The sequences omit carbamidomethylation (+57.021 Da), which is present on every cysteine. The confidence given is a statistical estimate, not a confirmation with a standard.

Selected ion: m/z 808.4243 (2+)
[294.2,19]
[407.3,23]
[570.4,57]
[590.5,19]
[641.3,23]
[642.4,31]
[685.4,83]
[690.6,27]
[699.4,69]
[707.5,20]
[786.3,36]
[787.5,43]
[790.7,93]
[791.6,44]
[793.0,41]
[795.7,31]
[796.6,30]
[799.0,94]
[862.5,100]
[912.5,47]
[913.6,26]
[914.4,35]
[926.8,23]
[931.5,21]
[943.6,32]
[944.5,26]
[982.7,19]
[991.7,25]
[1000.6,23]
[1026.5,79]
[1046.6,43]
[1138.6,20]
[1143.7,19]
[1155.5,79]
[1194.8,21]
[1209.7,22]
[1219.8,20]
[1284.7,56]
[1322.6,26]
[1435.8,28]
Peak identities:
685.4: y5
1026.5: y8
1155.5: y9
699.4: y11(2+)
570.4: y4
1284.7: y10
912.5: y7
1046.6: b9
914.4: b8-NH3
1435.8: b12
913.6: y7+i
1322.6: b11
407.3: y3
1209.7: b10
931.5: b8
1138.6: y9-NH3
294.2: y2
590.5: b5
Shortlist:
#1 AFLEENNLDYIIR[Label:13C(6)] 99%
Mods: a heavy SILAC label on R13 | Precursor error: -0.5 ppm | Intensity explained: 48% | Bonds covered: 10 of 12 | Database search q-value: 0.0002 | Organism: Homo sapiens | Stretches of unproven order: A1-F2, N7-L8

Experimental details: The origin of the sample is Homo sapiens. The sample: strain: Flp-In T-REx 293; material: cells; time: 3 h induction. Digested with trypsin. Tandem mass spectra were obtained on LTQ Orbitrap Elite. Fragment tolerance: 0.5 m/z.